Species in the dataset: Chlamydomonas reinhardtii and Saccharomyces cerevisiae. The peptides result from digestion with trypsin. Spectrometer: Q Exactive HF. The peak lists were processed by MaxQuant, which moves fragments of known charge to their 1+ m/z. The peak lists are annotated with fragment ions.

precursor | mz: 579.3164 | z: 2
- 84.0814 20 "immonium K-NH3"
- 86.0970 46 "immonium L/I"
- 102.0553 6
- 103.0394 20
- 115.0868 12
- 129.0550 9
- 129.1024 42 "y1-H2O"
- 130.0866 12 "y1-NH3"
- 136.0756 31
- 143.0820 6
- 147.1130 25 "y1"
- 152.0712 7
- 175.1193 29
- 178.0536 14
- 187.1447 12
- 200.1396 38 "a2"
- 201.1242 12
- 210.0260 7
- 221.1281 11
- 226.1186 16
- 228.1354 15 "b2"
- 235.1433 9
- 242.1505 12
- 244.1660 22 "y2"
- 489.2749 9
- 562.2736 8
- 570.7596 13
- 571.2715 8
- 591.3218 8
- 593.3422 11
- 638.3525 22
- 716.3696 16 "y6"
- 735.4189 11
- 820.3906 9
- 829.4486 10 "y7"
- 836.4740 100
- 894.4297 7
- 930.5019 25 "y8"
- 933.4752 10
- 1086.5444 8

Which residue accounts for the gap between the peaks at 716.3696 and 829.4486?
Observed difference: 113.0790. Matching residue: leucine or isoleucine (L/I). Residue mass: 113.0841.

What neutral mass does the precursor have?
1156.618 Da, calculated as (m/z − 1.00728) × 2.

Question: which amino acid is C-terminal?
K, lysine.

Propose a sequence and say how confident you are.
NITINSDRPK
Conf.: 99%

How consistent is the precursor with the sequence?
Taking 579.3173 as the calculated m/z, the error equals -1.5 ppm.

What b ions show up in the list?
b2.